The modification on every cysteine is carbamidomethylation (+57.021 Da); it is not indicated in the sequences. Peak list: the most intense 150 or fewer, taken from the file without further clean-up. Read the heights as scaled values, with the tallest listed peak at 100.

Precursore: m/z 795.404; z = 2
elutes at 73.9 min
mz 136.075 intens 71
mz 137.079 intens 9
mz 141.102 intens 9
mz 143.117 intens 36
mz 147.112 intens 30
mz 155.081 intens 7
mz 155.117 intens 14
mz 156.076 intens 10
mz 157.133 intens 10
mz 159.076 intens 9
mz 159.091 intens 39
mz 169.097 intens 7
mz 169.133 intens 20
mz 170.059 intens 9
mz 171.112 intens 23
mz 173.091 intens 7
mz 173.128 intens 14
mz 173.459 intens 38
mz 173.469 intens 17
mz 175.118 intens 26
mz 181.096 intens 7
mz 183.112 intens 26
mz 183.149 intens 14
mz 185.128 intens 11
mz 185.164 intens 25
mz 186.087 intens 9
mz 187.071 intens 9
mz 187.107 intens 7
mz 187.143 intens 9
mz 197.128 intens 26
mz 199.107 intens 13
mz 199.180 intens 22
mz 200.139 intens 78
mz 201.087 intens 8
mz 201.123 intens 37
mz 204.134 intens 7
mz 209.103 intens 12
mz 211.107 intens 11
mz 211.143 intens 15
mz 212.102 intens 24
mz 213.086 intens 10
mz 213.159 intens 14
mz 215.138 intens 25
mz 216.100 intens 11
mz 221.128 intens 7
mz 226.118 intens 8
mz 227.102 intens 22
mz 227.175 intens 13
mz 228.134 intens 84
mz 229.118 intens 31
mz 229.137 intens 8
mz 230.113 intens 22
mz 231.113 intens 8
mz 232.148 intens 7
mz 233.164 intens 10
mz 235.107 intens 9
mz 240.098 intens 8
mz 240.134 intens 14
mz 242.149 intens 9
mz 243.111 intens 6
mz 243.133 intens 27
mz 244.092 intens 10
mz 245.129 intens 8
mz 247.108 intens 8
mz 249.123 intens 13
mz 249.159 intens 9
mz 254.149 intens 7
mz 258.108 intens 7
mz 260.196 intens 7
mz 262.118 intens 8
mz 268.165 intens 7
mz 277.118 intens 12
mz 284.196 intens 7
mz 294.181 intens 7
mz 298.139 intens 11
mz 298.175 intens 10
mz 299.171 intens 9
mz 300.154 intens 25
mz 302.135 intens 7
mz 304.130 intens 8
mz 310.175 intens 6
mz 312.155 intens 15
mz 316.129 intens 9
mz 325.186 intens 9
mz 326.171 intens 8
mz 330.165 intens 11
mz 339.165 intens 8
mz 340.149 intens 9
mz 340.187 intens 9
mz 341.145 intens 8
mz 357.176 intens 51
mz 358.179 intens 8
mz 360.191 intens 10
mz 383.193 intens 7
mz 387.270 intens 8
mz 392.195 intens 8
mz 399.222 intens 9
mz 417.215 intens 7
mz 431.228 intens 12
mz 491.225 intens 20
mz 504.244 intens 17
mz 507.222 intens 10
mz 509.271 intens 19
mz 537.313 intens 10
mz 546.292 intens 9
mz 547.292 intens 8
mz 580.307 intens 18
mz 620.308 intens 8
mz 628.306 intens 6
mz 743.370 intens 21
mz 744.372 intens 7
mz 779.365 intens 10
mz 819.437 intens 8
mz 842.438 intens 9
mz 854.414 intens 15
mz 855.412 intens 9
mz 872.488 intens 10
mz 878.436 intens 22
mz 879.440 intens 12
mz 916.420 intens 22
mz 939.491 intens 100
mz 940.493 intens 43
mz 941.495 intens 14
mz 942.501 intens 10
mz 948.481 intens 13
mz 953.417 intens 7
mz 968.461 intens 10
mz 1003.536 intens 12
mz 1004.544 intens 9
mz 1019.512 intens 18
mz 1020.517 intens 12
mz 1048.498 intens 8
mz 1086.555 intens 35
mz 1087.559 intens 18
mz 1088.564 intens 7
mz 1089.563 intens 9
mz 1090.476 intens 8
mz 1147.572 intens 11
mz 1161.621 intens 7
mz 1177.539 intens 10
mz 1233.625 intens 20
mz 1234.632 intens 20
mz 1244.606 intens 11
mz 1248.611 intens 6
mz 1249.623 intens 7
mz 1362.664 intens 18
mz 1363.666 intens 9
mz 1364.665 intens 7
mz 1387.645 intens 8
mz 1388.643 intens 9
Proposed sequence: NLEFFPVYAGSAFK
Reliability: firm
Theoretical neutral mass: 1588.7926 Da | Bond coverage: 10 of 13 | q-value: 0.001 | Stretches of unproven order: N1-L2, G10-A12
Explained peaks:
147.11: y1+
294.18: y2+
509.27: y5+
580.31: y6+
743.37: y7+
842.44: y8+
939.49: y9+
1086.56: y10+
1233.63: y11+
1362.66: y12+
228.13: b2+
357.18: b3+
504.24: b4+
211.11: b2-NH3+
339.17: b3-H2O+
340.15: b3-NH3+
200.14: a2+
360.19: int PVY
392.20: int FFP
431.23: int PVYA
136.08: Y immonium
137.08: Y immonium iso1
229.14: b2+ iso1
358.18: b3+ iso1
744.37: y7+ iso1
940.49: y9+ iso1
941.50: y9+ iso2
942.50: y9+ iso3
1087.56: y10+ iso1
1088.56: y10+ iso2
1089.56: y10+ iso3
1234.63: y11+ iso1
1363.67: y12+ iso1
1364.67: y12+ iso2

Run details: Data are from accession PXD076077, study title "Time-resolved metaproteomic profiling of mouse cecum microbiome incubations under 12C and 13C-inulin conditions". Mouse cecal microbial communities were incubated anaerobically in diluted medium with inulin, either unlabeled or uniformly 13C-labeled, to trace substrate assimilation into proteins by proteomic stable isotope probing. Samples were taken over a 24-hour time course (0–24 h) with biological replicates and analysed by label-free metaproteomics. Proteins were cut into peptides with trypsin. Mass spectrometer: Orbitrap Fusion. Fragmentation method: HCD.